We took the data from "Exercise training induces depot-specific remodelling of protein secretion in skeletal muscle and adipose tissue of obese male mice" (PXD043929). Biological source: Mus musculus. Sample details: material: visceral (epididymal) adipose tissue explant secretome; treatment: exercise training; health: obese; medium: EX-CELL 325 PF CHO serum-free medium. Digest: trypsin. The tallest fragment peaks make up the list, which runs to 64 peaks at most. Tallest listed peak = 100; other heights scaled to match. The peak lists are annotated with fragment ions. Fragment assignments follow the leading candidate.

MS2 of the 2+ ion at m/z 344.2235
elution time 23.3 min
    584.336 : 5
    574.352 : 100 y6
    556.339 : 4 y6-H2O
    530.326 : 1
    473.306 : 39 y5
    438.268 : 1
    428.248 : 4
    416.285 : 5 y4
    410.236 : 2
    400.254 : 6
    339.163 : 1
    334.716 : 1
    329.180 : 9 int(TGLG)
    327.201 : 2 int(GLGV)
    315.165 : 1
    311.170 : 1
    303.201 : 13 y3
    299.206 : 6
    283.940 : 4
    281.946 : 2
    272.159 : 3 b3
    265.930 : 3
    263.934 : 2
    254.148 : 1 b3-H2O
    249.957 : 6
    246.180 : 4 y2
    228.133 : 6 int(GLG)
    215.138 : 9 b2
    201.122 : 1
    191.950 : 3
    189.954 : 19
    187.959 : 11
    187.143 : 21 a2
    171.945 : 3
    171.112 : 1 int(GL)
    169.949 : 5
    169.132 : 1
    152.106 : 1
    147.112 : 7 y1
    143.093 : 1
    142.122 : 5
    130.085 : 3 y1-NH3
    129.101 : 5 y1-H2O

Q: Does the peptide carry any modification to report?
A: The answer is no.

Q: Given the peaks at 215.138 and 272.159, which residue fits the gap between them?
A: Difference 57.021, in line with glycine (G) (residue mass 57.021).

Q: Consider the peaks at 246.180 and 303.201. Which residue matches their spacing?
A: The spacing of 57.021 matches glycine (G), whose residue mass is 57.021.

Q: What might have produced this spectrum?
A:
  ITGLGVK, 0.99

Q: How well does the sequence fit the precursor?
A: theoretical_mz=344.2236; error=-0.3 ppm.